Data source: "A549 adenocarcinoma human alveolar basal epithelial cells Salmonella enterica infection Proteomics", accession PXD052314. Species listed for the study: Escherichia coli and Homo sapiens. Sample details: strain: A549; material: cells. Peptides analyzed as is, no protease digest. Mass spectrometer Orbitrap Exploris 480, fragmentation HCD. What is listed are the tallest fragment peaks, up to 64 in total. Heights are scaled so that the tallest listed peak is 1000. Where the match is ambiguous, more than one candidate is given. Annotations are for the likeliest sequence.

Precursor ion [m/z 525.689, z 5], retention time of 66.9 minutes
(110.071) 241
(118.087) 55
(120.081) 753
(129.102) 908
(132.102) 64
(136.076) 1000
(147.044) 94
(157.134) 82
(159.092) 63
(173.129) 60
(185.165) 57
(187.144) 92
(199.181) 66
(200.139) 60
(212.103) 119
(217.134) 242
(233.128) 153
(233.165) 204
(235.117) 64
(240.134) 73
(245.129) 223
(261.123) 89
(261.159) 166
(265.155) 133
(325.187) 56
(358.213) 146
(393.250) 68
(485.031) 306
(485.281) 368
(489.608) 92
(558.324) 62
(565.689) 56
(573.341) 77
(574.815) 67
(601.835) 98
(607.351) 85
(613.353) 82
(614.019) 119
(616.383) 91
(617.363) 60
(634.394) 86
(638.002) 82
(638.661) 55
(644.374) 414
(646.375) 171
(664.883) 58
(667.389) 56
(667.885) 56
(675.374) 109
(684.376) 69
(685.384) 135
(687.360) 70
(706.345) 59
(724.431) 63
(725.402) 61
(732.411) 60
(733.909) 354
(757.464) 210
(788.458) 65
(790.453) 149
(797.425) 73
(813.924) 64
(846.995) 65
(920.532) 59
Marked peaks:
- y_1 +L, 132.102
- y_5, 573.341
- y_6 +A, 644.374
- y_7 +I, 757.464
- y_12 2+, 664.883
- y_18 3+, 638.002
- b_2 +PN, 212.103
- b_3 +I, 325.187
- b_13 2+, 706.345
- immonium H, 110.071
- immonium F, 120.081
Best candidate: PNIKIFSGSSHQDLSQKIADRLGL
ID confidence: good
Mods: none | Formula: C115H190N34O36 | Calculated mass: 2623.4082 Da | Share of listed intensity explained: 22% | Cleavages seen: 9 of 23 | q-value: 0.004